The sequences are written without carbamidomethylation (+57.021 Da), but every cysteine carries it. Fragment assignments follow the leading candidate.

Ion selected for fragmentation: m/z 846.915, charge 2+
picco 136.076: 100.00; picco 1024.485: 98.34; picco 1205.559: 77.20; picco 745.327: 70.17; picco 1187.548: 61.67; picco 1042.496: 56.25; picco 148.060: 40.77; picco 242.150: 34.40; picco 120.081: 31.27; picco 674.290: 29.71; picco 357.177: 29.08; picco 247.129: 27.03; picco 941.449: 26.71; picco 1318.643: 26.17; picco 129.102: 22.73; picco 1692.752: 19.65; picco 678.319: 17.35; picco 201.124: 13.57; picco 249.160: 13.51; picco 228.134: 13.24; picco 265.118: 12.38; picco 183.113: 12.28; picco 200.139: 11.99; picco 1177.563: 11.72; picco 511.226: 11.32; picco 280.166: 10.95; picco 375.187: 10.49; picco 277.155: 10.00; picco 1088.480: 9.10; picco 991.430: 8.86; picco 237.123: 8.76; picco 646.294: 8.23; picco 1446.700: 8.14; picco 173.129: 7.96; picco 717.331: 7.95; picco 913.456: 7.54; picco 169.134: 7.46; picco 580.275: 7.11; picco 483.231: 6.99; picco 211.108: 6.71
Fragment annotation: 136.076 imm Y; 148.060 y1; 173.129 internal VT-CO; 183.113 internal VT-H2O; 200.139 internal QV-CO; 201.124 internal VT; 228.134 internal QV; 237.123 internal TY-CO; 242.150 internal IQ; 247.129 y2; 249.160 internal YI-CO; 265.118 internal TY; 277.155 internal YI; 357.177 y3-H2O; 375.187 y3; 483.231 a5; 511.226 b5; 646.294 a6; 674.290 b6; 717.331 a7; 745.327 b7; 913.456 a9; 941.449 b9; 1024.485 b10-H2O; 1042.496 b10; 1177.563 a11; 1187.548 b11-H2O; 1205.559 b11; 1318.643 b12; 1446.700 b13
Call: TTNGHYAPVTYIQVE
Est. probability: 99%
Elemental formula: C76H113N19O25
Calculated monoisotopic mass: 1691.8155 Da
Matched intensity: 86%
Bonds covered: 9 of 14
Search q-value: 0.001

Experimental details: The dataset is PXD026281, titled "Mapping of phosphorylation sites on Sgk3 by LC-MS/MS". The sample was obtained from Homo sapiens. The study maps phosphorylation sites on recombinant human Sgk3 kinase purified from two expression hosts, insect Sf9 cells and human HEK 293T cells, to check stimulation loop, turn motif and hydrophobic motif phosphorylation. Each purified protein was digested with GluC and analysed by LC-MS/MS. Experimental condition: strain: HEK 293T cells (expression host); material: purified recombinant Sgk3 protein; extract: GluC digest. The enzyme used for digestion was Glu-C. Instrument of acquisition: Q Exactive. Where isotope peaks gave a fragment's charge, it was converted to its singly charged m/z.